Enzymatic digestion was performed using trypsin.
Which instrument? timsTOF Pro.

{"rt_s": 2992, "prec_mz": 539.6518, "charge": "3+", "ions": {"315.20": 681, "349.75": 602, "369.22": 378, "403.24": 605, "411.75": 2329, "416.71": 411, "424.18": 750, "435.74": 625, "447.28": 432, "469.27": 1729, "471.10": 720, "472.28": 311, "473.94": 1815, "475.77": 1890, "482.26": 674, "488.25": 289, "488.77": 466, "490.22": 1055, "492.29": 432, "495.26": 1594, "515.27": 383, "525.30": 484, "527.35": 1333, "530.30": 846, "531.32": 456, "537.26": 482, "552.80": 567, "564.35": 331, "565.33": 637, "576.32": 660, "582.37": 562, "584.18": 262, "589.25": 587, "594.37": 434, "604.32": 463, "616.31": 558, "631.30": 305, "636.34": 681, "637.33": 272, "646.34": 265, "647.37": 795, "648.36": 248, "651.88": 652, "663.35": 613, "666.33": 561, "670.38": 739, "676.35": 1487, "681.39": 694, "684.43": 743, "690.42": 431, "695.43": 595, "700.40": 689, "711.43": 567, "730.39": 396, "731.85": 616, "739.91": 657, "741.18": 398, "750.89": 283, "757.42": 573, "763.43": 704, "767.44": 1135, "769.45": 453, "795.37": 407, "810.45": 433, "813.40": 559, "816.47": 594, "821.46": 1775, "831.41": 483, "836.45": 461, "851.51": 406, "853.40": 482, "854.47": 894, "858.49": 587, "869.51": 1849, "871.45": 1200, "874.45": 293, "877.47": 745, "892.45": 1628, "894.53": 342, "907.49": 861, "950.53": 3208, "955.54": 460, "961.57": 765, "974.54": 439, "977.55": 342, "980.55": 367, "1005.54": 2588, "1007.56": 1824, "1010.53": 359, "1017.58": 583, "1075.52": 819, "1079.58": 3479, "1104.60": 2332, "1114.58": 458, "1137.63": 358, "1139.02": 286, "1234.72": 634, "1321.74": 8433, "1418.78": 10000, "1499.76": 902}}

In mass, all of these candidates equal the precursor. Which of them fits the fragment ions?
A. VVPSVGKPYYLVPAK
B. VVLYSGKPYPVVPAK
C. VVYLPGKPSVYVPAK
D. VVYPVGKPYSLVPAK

A, VVPSVGKPYYLVPAK. Matched b and y ions by option: 9 for A, 6 for B, 4 for C and 4 for D.

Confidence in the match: 99%
Labelled peaks: 1418.78: y13, 1321.74: y12, 950.53: y8, 475.77: y8^2+, 469.27: internal PSVGK, 527.35: y5, 700.40: b13^2+, 636.34: internal PYYLV, 315.20: y3, 651.88: b12^2+, 1234.72: y11, 836.45: y7-17, 690.42: y6